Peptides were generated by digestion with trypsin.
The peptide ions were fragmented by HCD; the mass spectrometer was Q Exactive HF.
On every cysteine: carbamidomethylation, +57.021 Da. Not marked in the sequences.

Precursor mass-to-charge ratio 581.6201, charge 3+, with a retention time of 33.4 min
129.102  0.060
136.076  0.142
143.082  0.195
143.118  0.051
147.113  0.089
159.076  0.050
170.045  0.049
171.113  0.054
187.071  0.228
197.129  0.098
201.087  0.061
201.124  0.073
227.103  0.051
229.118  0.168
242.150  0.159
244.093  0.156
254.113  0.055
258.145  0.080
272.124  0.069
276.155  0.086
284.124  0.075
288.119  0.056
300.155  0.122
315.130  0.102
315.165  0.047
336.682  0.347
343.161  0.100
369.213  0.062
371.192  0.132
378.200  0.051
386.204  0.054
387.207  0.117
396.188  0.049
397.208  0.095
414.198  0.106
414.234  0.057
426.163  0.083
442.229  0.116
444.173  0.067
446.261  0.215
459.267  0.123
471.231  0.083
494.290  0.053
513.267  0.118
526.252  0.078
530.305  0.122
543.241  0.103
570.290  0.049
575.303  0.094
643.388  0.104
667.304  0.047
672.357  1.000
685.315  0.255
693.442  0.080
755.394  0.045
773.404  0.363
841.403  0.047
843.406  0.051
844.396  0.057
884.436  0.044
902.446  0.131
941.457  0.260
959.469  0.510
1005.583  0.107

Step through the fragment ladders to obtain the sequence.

From precursor m/z 581.6201 and charge 3+, the neutral mass comes to 1741.838 Da.

y series, C-terminal end first, starting from the mass of water plus a proton (19.018):
y1 147.113: +128.095 = K
y2 276.155: +129.042 = E
y4 446.261: +170.106 = a gap consistent with A + V, or G + L/I
y5 575.303: +129.042 = E
y6 672.357: +97.054 = P
y7 773.404: +101.047 = T
y8 902.446: +129.042 = E
y9 959.469: +57.023 = G
Intact peptide (MH+) less the final y ion: 783.38 = a gap, not read here

b ladder as read from the N-terminus, with a proton (1.007) as the base:
b2 143.082: +142.075 = a gap consistent with A + A
b3 242.150: +99.068 = V
b4 371.192: +129.042 = E
b5 442.229: +71.037 = A
b6 513.267: +71.038 = A
b7 570.290: +57.023 = G
b8 685.315: +115.025 = D
b ion 841.403: +156.088 = a gap consistent with R, or G + V

From b 685.315, y 959.469 and the neutral mass: 99.07 = V

That gives {142.075}VEAAGDVGETPE{170.106}EK; these steps do not settle the rest.

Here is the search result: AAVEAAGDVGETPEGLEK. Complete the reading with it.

The gap of 142.075 is AA, calculated 142.074.
The gap of 170.106 is GL, calculated 170.106.
The whole peptide comes to 1741.837 Da, against 1741.838 measured.

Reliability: very high, 99%
Labelled peaks:
y1-18: 129.102
b2: 143.082
AV-28 internal: 143.118
y1: 147.113
GE-28 internal: 159.076
AV internal: 171.113
GE internal: 187.071
EA internal: 201.087
VE-28 internal: 201.124
PE internal: 227.103
VE internal: 229.118
b3: 242.150
AGD internal: 244.093
EAA-18 internal: 254.113
y2-18: 258.145
EAA internal: 272.124
y2: 276.155
PEG internal: 284.124
GET internal: 288.119
AVE internal: 300.155
AAGD internal: 315.130
y6^2: 336.682
AGDV internal: 343.161
b4: 371.192
y7-18^2: 378.200
y7^2: 387.207
PEGL internal: 397.208
a5: 414.234
b5: 442.229
y4: 446.261
y9-18^2: 471.231
b6: 513.267
PEGLE internal: 526.252
b7: 570.290
y5: 575.303
b8-18: 667.304
y6: 672.357
b8: 685.315
y7-18: 755.394
y7: 773.404
b10: 841.403
y8-18: 884.436
y8: 902.446
y9-18: 941.457
y9: 959.469